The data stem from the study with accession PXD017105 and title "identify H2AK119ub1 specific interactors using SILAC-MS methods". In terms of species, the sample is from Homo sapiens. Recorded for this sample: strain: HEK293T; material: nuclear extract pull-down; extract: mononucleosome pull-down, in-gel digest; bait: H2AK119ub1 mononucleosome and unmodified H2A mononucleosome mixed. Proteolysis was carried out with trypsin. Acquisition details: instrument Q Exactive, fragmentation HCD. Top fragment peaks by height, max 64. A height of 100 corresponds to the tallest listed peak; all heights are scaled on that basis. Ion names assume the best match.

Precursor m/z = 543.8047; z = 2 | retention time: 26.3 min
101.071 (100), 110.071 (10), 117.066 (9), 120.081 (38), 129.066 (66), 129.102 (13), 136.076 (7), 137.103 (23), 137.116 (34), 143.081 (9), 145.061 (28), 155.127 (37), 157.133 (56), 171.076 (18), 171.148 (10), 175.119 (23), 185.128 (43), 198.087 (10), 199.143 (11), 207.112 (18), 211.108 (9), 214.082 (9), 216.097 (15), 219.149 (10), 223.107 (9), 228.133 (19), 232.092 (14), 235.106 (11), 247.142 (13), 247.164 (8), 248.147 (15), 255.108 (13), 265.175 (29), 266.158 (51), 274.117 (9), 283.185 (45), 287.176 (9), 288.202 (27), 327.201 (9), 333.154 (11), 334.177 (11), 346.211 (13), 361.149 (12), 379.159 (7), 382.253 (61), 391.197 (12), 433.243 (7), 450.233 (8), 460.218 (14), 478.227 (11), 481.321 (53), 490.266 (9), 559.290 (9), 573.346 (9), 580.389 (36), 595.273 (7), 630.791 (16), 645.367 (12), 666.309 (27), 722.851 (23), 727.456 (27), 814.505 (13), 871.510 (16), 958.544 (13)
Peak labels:
| m/z | ion |
|---|---|
| 155.127 | y1 +K(+8.01) |
| 283.185 | y2 +Q |
| 382.253 | y3 +V |
| 481.321 | y4 +V |
| 580.389 | y5 +V |
| 727.456 | y6 +F |
| 871.510 | y8 +GS |
| 958.544 | y9 +S |
| 129.066 | b2 +GA |
| 216.097 | b3 +S |
| 137.116 | y1-H2O |
| 265.175 | y2-H2O |
| 266.158 | y2-NH3 |
| 198.087 | b3-H2O |
| 255.108 | b4-H2O |
| 101.071 | a2 |
| 117.066 | internal SG-CO |
| 145.061 | internal SG |
| 171.148 | internal VV-CO |
| 199.143 | internal VV |
| 207.112 | internal SF-CO |
| 214.082 | internal SGS-H2O |
| 219.149 | internal FV-CO |
| 228.133 | internal VQ |
| 232.092 | internal SGS |
| 235.106 | internal SF |
| 247.142 | internal FV |
| 327.201 | internal VVQ |
| 334.177 | internal SFV |
| 346.211 | internal FVV |
| 379.159 | internal SGSF |
| 391.197 | internal GSFV |
| 433.243 | internal SFVV |
| 120.081 | imm F |
Candidate sequences:
1. GASGSFVVVQK(+8.01) (confidence 99%)
Precursor error: -1.1 ppm
Share of listed intensity explained: 65%
Protein: Heterochromatin protein 1-binding protein 3 (HP1BP3, Q5SSJ5)
Location: 223-233
Order not fixed by the main ion series: G1-A2, G4-S5